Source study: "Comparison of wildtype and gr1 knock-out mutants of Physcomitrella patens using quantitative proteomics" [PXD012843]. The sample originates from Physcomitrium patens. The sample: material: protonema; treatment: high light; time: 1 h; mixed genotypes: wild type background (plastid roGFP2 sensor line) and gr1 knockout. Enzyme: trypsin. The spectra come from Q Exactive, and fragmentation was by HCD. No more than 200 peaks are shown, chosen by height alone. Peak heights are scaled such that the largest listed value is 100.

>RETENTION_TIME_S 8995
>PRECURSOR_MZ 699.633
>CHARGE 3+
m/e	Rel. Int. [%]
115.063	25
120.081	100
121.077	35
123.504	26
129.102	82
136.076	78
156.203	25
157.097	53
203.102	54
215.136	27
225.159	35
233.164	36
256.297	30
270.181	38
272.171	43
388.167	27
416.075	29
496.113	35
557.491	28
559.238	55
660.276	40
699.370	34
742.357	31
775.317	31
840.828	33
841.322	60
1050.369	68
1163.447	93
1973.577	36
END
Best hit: GVLFDMDGVLC[Carbamidomethyl]DSEHC[Carbamidomethyl]SR (confidence 90%)
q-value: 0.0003; Observed mass: 2095.877 Da
Matched peaks: F immonium at 120.081 | a2 at 129.102 | b2 at 157.097 | b3 at 270.181 | y6++ at 388.167 | y4 at 559.238 | y11++ at 660.276 | y6 at 775.317 | y14++ at 840.828 | y14++ isotope at 841.322 | y8 at 1050.369 | y9 at 1163.447